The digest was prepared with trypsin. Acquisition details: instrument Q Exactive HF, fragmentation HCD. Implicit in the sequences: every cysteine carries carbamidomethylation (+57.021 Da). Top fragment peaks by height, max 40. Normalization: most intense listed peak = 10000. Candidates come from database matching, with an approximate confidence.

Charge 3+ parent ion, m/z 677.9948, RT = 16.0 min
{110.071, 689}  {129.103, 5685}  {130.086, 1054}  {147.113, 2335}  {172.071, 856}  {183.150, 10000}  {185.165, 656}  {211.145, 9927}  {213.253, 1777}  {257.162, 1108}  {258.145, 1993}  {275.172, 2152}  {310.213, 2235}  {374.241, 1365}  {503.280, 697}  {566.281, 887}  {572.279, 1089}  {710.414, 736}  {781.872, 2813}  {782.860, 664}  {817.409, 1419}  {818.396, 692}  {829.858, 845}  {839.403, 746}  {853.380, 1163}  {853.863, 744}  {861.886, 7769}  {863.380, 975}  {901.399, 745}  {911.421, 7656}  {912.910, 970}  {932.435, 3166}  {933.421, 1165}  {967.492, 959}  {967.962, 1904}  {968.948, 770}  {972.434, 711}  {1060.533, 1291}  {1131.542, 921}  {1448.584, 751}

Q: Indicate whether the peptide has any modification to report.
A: No.

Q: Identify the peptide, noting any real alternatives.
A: PLVCGGTSEAKDANEEVQK
Certainty: firm, 99%
Other possibilities: none

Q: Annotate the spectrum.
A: 147.113: y1, 275.172: y2, 374.241: y3, 503.280: y4, 817.409: y7, 932.435: y8, 1060.533: y9, 566.281: y10^2+, 781.872: y15^2+, 861.886: y16^2+, 911.421: y17^2+, 967.962: y18^2+, 211.145: b2, 310.213: b3, 901.399: b9, 972.434: b10, 129.103: y1-H2O, 130.086: y1-NH3, 257.162: y2-H2O, 258.145: y2-NH3, 853.380: y16-NH3^2+, 183.150: a2